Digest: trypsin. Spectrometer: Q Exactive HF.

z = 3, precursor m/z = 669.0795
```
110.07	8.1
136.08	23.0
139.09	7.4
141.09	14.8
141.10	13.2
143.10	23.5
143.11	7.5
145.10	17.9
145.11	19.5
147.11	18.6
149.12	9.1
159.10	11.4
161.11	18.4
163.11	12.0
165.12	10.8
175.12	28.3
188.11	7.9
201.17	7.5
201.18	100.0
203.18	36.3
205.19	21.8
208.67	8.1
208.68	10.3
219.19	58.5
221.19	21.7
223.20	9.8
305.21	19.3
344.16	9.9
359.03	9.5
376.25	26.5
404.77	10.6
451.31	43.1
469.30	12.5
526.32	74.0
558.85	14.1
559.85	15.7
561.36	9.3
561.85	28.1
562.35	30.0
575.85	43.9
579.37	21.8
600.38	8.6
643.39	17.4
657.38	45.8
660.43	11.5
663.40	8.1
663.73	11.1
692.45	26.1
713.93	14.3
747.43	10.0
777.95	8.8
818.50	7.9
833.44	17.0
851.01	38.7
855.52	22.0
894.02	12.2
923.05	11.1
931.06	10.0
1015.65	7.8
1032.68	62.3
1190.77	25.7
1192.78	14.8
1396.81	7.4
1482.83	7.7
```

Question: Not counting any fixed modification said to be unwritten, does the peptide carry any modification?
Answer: Yes (an iTRAQ 8-plex tag on the N-terminus, an iTRAQ 8-plex tag on K2 and an iTRAQ 8-plex tag on K9).

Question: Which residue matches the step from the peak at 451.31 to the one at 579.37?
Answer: Spacing 128.06 -> glutamine (Q), residue mass 128.06.

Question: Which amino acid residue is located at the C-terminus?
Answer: K, that is, lysine.

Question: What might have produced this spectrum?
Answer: [+304.2054]-AK[+304.2054]ENVYIQK[+304.2054]
P(correct): 0.99

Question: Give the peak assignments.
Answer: y1 at 451.31, y2 at 579.37, y3 at 692.45, y4 at 855.52, b1 at 376.25, b2²⁺ at 404.77, b3²⁺ at 469.30, b4²⁺ at 526.32, b5²⁺ at 575.85, b6²⁺ at 657.38, b7²⁺ at 713.93, b8²⁺ at 777.95, y2-H2O at 561.36, y2-NH3 at 562.35, p-NH3³⁺ at 663.40, immonium Y at 136.08, whole tag at 305.21, p-NH3³⁺+i at 663.73

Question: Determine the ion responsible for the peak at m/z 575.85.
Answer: m/z 575.85 corresponds to b5²⁺, i.e. the first 5 residues (AKENV), charge 2+.

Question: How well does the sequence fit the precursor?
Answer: The calculated value is m/z 669.0785, and the resulting error is +1.5 ppm.